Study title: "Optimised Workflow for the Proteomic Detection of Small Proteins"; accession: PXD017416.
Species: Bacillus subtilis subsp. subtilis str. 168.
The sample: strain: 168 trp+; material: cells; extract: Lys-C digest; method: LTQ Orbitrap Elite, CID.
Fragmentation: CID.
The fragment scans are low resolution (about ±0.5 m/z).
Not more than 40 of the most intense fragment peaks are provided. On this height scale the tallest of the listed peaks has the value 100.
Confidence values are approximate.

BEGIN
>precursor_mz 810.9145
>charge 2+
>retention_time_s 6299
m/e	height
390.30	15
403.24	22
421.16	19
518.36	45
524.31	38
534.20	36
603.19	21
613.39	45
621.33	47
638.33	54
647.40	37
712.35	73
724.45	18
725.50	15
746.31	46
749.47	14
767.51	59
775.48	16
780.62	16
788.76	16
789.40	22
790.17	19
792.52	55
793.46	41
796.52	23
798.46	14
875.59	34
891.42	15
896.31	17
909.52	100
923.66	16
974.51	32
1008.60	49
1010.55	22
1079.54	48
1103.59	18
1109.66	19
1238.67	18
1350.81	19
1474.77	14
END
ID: [Carbamyl]-QIGTVAVYVEDQQK
Estimated probability: 0.90
Modified residues: carbamylation on the N-terminus | Monoisotopic mass: 1619.8155 Da | Backbone bonds with an ion: 8 of 13 | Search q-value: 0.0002 | Protein: Uncharacterized protein YetH (yetH, O31535) | Protein positions: 4-17
Fragment matches:
* 403.24 = y3
* 518.36 = y4
* 647.40 = y5
* 746.31 = y6
* 909.52 = y7
* 1008.60 = y8
* 1079.54 = y9
* 613.39 = b6
* 712.35 = b7
* 875.59 = b8
* 974.51 = b9
* 1103.59 = b10
* 1474.77 = b13
* 891.42 = y7-18
* 524.31 = b5-18